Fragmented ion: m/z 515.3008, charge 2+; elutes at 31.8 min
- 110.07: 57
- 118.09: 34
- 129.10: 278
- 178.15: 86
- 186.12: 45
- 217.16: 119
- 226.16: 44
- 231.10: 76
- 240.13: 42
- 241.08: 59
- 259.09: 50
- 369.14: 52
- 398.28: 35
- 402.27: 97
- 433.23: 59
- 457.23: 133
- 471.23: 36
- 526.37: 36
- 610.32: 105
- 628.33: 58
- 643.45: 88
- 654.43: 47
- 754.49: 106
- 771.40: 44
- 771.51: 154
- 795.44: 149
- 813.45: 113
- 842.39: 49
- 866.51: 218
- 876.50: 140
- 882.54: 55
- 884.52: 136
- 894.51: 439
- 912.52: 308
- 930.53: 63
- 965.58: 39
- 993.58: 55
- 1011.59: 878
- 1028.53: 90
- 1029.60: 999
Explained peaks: 118.09 (y1 +V); 217.16 (y2 +V); 402.27 (y4 +GK); 643.45 (y6 +KI); 771.51 (y7 +Q); 259.09 (b2 +EE); 628.33 (b5 +QKI); 813.45 (b7 +GK); 912.52 (b8 +V); 754.49 (y7-NH3); 882.54 (y8-H2O); 241.08 (b2-H2O); 369.14 (b3-H2O); 610.32 (b5-H2O); 795.44 (b7-H2O); 894.51 (b8-H2O); 231.10 (a2); 884.52 (a8); 1029.60 (p); 398.28 (int. IGKV)
Candidate: EEQKIGKVV - confident, 99%
Mods: none | Formula: C45H80N12O15 | Error: +0.4 ppm | Bond coverage: 5 of 8 | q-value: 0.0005 | Residues whose order the peaks leave open: K4-I5, G6-K7

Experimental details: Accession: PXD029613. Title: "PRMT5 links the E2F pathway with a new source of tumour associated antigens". Derived from Homo sapiens. Sample details: strain: HCT116; material: colon cancer cells. Which protease was used? None; the peptides were measured undigested. Run on Orbitrap Fusion Lumos.